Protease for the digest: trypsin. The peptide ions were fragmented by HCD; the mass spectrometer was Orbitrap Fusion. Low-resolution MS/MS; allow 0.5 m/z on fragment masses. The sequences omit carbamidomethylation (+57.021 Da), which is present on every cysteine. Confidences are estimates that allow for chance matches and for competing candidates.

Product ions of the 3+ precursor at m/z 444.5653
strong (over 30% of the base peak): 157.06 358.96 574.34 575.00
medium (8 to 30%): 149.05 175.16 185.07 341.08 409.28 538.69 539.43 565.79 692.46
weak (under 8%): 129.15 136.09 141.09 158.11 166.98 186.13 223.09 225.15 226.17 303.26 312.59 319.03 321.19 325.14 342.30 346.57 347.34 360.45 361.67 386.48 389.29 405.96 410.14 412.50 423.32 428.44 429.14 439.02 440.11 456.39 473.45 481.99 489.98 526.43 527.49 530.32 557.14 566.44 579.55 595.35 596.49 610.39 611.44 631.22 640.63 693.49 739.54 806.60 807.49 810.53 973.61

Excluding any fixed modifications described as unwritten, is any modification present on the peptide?
No, there is none to report.

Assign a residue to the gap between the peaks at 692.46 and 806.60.
A gap of 114.14 fits asparagine (N), residue mass 114.04.

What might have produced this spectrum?
AIANRNPGEAYR (99%)

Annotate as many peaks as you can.
136.09 is Y immonium; 157.06 is a2+ or y1-H2O+; 175.16 is y1+; 185.07 is b2+; 409.28 is y3+; 410.14 is y3+ iso1; 481.99 is y8++; 526.43 is b5+; 538.69 is y9++; 574.34 is y10++; 579.55 is b11++; 595.35 is y5+; 692.46 is y6+; 693.49 is y6+ iso1; 806.60 is y7+; 807.49 is y7+ iso1

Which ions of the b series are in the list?
b2, b5 and b11.

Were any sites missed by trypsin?
1 missed, following R5.

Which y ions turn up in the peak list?
y1, y3, y5, y6, y7, y8, y9 and y10.